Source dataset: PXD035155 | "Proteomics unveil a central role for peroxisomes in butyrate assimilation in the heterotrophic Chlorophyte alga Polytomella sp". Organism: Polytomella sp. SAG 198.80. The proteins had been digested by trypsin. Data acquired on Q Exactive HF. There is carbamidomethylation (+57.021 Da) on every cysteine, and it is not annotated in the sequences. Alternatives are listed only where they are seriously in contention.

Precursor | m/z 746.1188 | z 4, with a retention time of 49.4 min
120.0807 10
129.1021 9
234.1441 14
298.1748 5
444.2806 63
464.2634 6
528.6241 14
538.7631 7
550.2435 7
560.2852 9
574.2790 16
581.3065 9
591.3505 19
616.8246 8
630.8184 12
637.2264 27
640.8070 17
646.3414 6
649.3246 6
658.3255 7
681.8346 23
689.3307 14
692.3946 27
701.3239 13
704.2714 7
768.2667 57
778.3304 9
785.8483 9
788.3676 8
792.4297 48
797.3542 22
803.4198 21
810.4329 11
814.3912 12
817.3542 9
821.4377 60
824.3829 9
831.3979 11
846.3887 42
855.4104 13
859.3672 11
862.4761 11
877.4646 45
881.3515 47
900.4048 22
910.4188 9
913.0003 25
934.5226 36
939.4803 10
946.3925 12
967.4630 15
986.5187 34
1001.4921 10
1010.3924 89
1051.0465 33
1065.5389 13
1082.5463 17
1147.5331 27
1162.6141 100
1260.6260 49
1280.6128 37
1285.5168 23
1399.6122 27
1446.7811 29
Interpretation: KDM(+15.99)MDMLEFAGLHGVKPMIETFPLSK
ID confidence: 50%
Other possibilities: KDMM(+15.99)DMLEFAGLHGVKPMIETFPLSK, 45%
Positional isomers that this scan does not fully resolve.
Annotated peaks (top candidate): Imm-F 120.0807; y(1)-H2O 129.1021; y(2) 234.1441; int(PLS) 298.1748; y(4) 444.2806; y(14)+++ 528.6241; y(5) 591.3505; b(5) 637.2264; y(6) 692.3946; b(6)-CH4SO 704.2714; b(6) 768.2667; y(14)++ 792.4297; y(7)-H2O 803.4198; b(7)-CH4SO 817.3542; y(7) 821.4377; b(15)++ 846.3887; b(7) 881.3515; b(16)++ 910.4188; y(17)++ 913.0003; y(8) 934.5226; b(8)-CH4SO 946.3925; y(18)++ 986.5187; b(8) 1010.3924; y(19)++ 1051.0465; y(10) 1162.6141; b(11) 1285.5168; y(13) 1446.7811